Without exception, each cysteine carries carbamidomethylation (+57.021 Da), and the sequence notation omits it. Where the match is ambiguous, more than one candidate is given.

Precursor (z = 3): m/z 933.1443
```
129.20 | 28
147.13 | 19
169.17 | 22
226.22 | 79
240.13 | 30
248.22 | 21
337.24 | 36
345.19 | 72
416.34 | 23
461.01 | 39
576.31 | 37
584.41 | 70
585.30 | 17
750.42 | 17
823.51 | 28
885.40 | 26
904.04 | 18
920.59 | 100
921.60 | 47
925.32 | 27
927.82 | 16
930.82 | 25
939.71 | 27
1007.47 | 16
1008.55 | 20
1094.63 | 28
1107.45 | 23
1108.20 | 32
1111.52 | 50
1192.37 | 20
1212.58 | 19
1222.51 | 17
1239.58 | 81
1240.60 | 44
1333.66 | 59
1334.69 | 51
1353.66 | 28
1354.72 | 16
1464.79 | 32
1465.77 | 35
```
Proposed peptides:
  AGSGSNSPARPEQPKPAASSPPAAPAAPTK (probable)
PTMs: none | Monoisotopic mass: 2796.4155 Da | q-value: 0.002 | Neutral mass: 2796.411 Da | Residues the ladder does not order: A1-G2, S3-R10, P11-E12, P14-K15, P16-A18, P22-A24, P25-A26
Annotation: y10 = 920.59; b13 = 1239.58; y3 = 345.19; y6 = 584.41; y15 = 1333.66; y15 isotope = 1334.69; b12 = 1111.52; y10 isotope = 921.60; b13 isotope = 1240.60; y10^2+ = 461.01; b15 isotope = 1465.77; b15 = 1464.79; y9 = 823.51; y12 = 1094.63; b2 = 129.20; b20^2+ = 939.71; b10 = 885.40; b20-H2O^2+ or b20-NH3^2+ = 930.82; b24^2+ = 1107.45; y4 = 416.34; y2 = 248.22; y1 = 147.13; y6 isotope = 585.30; b13-NH3 = 1222.51; y11 = 1007.47

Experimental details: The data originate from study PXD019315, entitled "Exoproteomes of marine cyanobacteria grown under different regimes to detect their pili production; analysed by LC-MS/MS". The specimen is from Synechococcus sp. Experimental condition: strain: WH7803; genotype: wild type; medium: ASW medium. Digestion protease: trypsin. The instrument was Orbitrap Fusion, and the fragmentation method was HCD. Fragment tolerance: 0.5 m/z.